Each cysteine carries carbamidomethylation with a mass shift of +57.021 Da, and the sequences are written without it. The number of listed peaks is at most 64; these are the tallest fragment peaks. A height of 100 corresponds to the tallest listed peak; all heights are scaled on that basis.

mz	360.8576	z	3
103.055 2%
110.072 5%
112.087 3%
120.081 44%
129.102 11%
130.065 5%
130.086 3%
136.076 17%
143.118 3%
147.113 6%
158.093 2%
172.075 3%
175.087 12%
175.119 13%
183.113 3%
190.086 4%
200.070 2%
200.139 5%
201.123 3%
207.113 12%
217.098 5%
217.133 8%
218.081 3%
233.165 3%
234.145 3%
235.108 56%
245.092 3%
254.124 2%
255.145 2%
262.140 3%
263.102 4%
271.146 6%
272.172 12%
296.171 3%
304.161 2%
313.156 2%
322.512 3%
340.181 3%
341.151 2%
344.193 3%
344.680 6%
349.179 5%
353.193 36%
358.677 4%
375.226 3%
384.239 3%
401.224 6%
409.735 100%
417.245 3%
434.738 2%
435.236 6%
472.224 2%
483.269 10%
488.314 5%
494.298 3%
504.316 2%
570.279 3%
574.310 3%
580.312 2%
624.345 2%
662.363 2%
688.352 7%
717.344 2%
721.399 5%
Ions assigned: y1 at 175.119 | y2 at 272.172 | y3 at 435.236 | y4 2+ at 296.171 | y5 2+ at 353.193 | y6 2+ at 409.735 | y7 2+ at 483.269 | y7 3+ at 322.512 | b2 at 263.102 | y1-NH3 at 158.093 | y2-NH3 at 255.145 | y4-NH3 at 574.310 | y5-NH3 at 688.352 | y5-NH3 2+ at 344.680 | y6-NH3 2+ at 401.224 | b2-H2O at 245.092 | b4-H2O at 472.224 | a2 at 235.108 | immonium R-NH3 at 112.087 | immonium F at 120.081 | immonium Y at 136.076
Interpretation: DFLNRYPR 99%
Chemical formula: C49H73N15O13
Theoretical neutral mass: 1079.5512 Da
Matched intensity: 67%
Cleavages seen: 7 of 7
Protein match: Tripartite motif-containing protein 26 (TRIM26, Q12899)
Location: 259-266
Taxon: Homo sapiens
Observed mass: 1079.551 Da

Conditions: Sample source (organism): Homo sapiens. The study screens for substrates of the prolyl hydroxylase PHD3 and the asparaginyl hydroxylase FIH in HEK293T cells, using DMOG to trap enzyme-substrate complexes. V5-tagged hydroxylases or an empty vector were overexpressed, with or without DMOG, then immunoprecipitated and analysed by label-free quantitative interaction proteomics. The sample: strain: HEK293T; medium: DMEM with 10% fetal calf serum and 2 mM glutamine; method: Q Exactive, HCD, label-free. Enzyme: trypsin. The spectra were recorded with HCD fragmentation.